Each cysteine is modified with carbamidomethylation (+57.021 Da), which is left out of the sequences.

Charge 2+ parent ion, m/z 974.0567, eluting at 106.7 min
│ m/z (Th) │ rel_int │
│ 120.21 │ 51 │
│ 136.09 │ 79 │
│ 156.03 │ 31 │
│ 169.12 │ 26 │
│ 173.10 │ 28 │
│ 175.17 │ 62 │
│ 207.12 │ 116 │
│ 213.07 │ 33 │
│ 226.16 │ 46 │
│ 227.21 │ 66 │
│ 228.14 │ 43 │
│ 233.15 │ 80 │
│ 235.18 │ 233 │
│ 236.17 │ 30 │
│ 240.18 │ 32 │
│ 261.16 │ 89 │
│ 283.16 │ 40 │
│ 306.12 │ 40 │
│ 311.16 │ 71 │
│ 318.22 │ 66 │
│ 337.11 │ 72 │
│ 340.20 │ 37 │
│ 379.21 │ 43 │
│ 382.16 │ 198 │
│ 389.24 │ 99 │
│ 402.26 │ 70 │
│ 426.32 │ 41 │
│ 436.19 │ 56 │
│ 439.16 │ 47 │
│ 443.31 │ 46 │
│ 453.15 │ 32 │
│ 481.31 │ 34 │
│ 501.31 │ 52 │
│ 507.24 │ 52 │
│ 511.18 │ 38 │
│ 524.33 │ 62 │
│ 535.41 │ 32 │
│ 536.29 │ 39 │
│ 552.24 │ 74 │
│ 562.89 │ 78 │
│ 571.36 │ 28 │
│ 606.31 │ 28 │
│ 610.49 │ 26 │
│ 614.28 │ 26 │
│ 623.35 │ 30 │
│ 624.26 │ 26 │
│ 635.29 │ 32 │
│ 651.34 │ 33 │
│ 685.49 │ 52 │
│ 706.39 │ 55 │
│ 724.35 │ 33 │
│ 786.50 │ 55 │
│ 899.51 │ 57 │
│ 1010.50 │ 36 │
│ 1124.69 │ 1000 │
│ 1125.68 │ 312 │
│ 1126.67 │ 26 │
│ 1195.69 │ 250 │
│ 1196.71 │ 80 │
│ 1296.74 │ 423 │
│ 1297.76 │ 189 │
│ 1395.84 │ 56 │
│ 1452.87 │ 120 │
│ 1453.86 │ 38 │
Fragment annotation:
| m/z | ion |
|---|---|
| 175.17 | y(1) |
| 402.26 | y(4) |
| 501.31 | y(5) |
| 614.28 | y(6) |
| 685.49 | y(7) |
| 786.50 | y(8) |
| 899.51 | y(9) |
| 1124.69 | y(11) |
| 562.89 | y(11)++ |
| 1195.69 | y(12) |
| 1296.74 | y(13) |
| 1395.84 | y(14) |
| 1452.87 | y(15) |
| 235.18 | b(2) |
| 382.16 | b(3) |
| 552.24 | b(5) |
| 651.34 | b(6) |
| 207.12 | a(2) |
| 524.33 | a(5) |
| 623.35 | a(6) |
| 724.35 | a(7) |
| 120.21 | immonium F |
| 136.09 | immonium Y |
| 1125.68 | y(11) 13C |
| 1196.71 | y(12) 13C |
| 1297.76 | y(13) 13C |
| 1453.86 | y(15) 13C |
Shortlist:
1. AYFLGVTAPQLTALVGGLR: 0.99
Monoisotopic mass: 1946.0989 Da | Source protein: Catalase-peroxidase 2 (katG2, A0QXX7) | Residues whose order the peaks leave open: A1-Y2, P9-Q10, G16-L18

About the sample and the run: Sample: Mycolicibacterium smegmatis. The digestion used trypsin. Analysis was carried out on Orbitrap Fusion. Low-resolution MS/MS; allow 0.5 m/z on fragment masses.